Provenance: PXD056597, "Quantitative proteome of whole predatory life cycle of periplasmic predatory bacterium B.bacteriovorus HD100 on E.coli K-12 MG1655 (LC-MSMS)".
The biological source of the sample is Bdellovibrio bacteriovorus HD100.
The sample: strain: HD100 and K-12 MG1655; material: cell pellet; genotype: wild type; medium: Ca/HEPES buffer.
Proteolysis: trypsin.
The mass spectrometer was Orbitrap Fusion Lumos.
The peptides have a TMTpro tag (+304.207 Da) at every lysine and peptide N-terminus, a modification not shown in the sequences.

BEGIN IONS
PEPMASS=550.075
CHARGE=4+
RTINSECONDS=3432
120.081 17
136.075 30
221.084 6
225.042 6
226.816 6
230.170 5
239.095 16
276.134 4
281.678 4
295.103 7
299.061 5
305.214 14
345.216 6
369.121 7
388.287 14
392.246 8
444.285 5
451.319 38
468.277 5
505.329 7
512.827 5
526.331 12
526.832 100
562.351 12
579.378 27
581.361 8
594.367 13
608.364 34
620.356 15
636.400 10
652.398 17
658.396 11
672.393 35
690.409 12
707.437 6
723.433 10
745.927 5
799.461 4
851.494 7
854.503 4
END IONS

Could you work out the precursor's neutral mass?
2196.271 Da; that is (m/z − 1.00728) times 4.

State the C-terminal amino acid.
Lysine (K).

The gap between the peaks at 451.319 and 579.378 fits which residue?
That is a gap of 128.059, so it matches glutamine (Q) (residue mass 128.059).

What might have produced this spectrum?
SIDKYQFQQK, 0.99

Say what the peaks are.
| m/z | ion |
|---|---|
| 451.319 | y1+ |
| 579.378 | y2+ |
| 707.437 | y3+ |
| 854.503 | y4+ |
| 392.246 | b1+ |
| 505.329 | b2+ |
| 620.356 | b3+ |
| 526.832 | b4++ |
| 608.364 | b5++ |
| 672.393 | b6++ |
| 745.927 | b7++ |
| 562.351 | y2-NH3+ |
| 281.678 | y2-NH3++ |
| 690.409 | y3-NH3+ |
| 276.134 | int(QF) |
| 120.081 | imm F |
| 136.075 | imm Y |
| 305.214 | intact tag |

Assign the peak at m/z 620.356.
m/z 620.356: b3+, the first 3 residues (SID), charge 1+.

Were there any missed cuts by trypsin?
The enzyme failed to cut after K4, giving a count of 1.